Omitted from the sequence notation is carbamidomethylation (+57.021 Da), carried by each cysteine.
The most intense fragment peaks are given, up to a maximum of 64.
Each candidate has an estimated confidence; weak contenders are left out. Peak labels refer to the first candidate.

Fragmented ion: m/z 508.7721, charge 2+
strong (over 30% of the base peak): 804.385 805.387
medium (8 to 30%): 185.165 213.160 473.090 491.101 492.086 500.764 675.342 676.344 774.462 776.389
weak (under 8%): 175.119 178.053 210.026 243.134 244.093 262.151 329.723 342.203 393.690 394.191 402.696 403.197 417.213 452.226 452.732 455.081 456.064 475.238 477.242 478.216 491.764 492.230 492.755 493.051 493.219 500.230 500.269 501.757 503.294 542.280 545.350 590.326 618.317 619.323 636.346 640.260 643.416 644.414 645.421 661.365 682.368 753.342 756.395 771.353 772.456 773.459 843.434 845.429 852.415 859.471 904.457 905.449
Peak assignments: 175.119 -> y1; 185.165 -> a2; 213.160 -> b2; 262.151 -> y2; 342.203 -> b3; 393.690 -> y7-H2O++; 402.696 -> y7++; 452.226 -> y8++; 503.294 -> y4; 618.317 -> y5; 675.342 -> y6; 804.385 -> y7
Proposed sequence: IVEGDQLSR
Conf.: 99%
Formula: C42H73N13O16; Theoretical neutral mass: 1015.5298 Da; Error: -0.2 ppm; Share of listed intensity explained: 22%; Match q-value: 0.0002; Protein match: Putative 2-hydroxyacid dehydrogenase SAV2305 (SAV2305, Q99RW8); Position in protein: 118-126; Protein's organism: Staphylococcus aureus; Observed mass: 1015.530 Da; Order not fixed by the main ion series: Q6-L7

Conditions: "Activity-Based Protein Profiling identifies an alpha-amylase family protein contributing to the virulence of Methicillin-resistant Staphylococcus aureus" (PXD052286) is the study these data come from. Organism: Staphylococcus aureus. The sample: strain: USA300 JE2; material: cells; medium: tryptic soy agar with 100 mM MgCl2; time: 24 h growth; extract: streptavidin enrichment of probe-labelled proteins. The peptides result from digestion with trypsin. The spectra come from LTQ Orbitrap, and fragmentation was by CID.